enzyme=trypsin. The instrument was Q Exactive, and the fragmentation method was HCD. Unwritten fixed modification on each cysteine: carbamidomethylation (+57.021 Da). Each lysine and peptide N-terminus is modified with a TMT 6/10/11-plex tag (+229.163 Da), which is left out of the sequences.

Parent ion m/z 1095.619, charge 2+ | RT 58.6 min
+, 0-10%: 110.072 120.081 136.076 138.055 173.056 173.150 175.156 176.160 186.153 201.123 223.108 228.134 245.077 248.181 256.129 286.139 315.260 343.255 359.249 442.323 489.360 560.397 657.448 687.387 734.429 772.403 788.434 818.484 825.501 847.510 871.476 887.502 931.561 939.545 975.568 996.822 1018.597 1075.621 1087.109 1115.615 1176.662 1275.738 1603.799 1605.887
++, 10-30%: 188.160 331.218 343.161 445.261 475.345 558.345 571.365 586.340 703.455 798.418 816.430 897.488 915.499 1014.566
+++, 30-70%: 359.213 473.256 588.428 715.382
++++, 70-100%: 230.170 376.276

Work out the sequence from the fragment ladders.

The precursor is at m/z 1095.619, its charge is 2+, and its neutral mass is 2189.223 Da.

y series | from C-terminus | start H2O + H+ (19.018):
y1 376.276: +357.258 = K(+229.16)
y2 475.345: +99.069 = V
y3 588.428: +113.083 = L/I
y4 703.455: +115.027 = D
y5 818.484: +115.029 = D
y6 931.561: +113.077 = L/I
y7 1018.597: +87.036 = S
y8 1075.621: +57.024 = G
y9 1176.662: +101.041 = T
y10 1275.738: +99.076 = V
Remainder from the last y ion to MH+: 914.49 = an unresolved gap

b ions read from the N-terminal end; the starting point is a proton (1.007):
b1 359.213: +358.206 = E with the terminal +229.16
b2 473.256: +114.043 = N
b3 586.340: +113.084 = L/I
b4 715.382: +129.042 = E
b5 816.430: +101.048 = T
b6 915.499: +99.069 = V
b7 1014.566: +99.067 = V
b8 1115.615: +101.049 = T

Assigned peptide ENIETVVTGSLDDLVK, theoretical mass 2189.220 Da. Caveat: nothing in these steps tells L from I.

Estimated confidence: 99%
Fragment ions:
201.123 int(TV)
228.134 int(NI)
230.170 whole tag
331.218 a1
359.213 b1
359.249 y1-NH3
376.276 y1
445.261 a2
473.256 b2
475.345 y2
558.345 a3
586.340 b3
588.428 y3
687.387 a4
703.455 y4
715.382 b4
788.434 a5
798.418 b5-H2O
816.430 b5
818.484 y5
887.502 a6
897.488 b6-H2O
915.499 b6
931.561 y6
1014.566 b7
1018.597 y7
1075.621 y8
1087.109 parent-NH3++
1115.615 b8
1176.662 y9
1275.738 y10